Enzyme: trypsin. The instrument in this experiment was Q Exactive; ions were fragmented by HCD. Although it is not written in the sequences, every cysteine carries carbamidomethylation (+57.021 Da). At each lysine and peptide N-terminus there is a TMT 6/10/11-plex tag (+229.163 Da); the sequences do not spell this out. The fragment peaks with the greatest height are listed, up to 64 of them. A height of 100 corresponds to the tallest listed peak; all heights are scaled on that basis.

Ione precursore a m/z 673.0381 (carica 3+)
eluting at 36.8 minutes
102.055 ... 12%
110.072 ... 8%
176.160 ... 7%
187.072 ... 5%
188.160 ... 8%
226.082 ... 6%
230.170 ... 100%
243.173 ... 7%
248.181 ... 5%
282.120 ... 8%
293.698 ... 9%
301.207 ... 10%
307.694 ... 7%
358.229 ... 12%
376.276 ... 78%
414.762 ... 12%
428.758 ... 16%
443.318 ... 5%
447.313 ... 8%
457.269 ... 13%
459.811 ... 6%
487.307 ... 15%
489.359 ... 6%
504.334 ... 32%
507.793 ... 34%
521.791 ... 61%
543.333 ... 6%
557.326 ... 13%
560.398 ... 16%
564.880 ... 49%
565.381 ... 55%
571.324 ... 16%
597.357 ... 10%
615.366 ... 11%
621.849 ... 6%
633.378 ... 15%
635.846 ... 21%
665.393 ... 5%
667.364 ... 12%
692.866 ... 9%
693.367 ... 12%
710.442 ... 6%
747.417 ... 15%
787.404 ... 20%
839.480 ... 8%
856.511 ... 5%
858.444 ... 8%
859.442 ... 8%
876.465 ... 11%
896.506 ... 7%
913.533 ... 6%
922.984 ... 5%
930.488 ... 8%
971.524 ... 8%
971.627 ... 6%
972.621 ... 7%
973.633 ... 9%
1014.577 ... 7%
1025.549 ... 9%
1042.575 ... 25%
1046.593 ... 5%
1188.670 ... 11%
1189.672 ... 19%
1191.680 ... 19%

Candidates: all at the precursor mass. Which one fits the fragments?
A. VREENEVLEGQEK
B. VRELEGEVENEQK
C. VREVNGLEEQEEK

B, that is, VRELEGEVENEQK.

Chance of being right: 99%
Peak identities: 376.276 [y1]; 504.334 [y2]; 633.378 [y3]; 747.417 [y4]; 876.465 [y5]; 243.173 [b2++]; 307.694 [b3++]; 856.511 [b5]; 428.758 [b5++]; 913.533 [b6]; 457.269 [b6++]; 1042.575 [b7]; 521.791 [b7++]; 571.324 [b8++]; 635.846 [b9++]; 692.866 [b10++]; 487.307 [y2-NH3]; 615.366 [y3-H2O]; 858.444 [y5-H2O]; 859.442 [y5-NH3]; 597.357 [b3-NH3]; 710.442 [b4-NH3]; 839.480 [b5-NH3]; 896.506 [b6-NH3]; 1025.549 [b7-NH3]; 1014.577 [a7]; 667.364 [prec-NH3+++]; 187.072 [int. EG]; 102.055 [immonium E]; 230.170 [whole tag]; 693.367 [b10++ isotope]